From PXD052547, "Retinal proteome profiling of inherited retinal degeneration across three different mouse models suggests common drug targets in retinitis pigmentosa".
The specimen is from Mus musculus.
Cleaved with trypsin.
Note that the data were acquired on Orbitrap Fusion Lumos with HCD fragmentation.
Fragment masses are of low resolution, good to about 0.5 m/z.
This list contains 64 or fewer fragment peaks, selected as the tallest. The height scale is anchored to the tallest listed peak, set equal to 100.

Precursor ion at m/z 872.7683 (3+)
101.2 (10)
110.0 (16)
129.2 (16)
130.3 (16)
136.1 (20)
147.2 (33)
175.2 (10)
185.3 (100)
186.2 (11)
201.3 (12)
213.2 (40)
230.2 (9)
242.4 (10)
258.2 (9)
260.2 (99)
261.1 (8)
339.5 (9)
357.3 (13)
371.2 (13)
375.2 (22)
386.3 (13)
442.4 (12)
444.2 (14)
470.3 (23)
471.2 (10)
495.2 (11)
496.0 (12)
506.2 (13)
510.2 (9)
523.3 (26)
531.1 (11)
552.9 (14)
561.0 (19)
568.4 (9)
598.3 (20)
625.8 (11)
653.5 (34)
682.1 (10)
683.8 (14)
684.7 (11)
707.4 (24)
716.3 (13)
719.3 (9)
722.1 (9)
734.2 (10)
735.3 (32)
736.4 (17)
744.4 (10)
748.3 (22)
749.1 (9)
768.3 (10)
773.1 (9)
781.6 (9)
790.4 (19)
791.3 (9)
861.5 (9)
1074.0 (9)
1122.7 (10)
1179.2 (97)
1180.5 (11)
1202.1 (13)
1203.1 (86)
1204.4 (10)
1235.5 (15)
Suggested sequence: LVSGIQHPGSAGVYETTQHFMDIK picked at isotope +1 50%; or LVSGIQHPGSAGVYETTQ[Deamidated]HFMDIK 35%
Protein match: Protein ERGIC-53 (Lman1, Q9D0F3)
Residues: 424-447
Peak identities for the first candidate: 147.2 = y1, 260.2 = y2, 375.2 = y3, 506.2 = y4, 653.5 = y5, 790.4 = y6, 561.0 = y9^2, 716.3 = y19^3, 773.1 = y21^3, 1202.1 = y22^2, 213.2 = b2, 470.3 = b5, 598.3 = b6, 735.3 = b7, 552.9 = b12^2, 683.8 = b14^2, 185.3 = a2, 861.5 = a9, 357.3 = b4 or y3-H2O, 110.0 = imm H, 136.1 = imm Y, 736.4 = b7 M+1, 791.3 = y6 M+1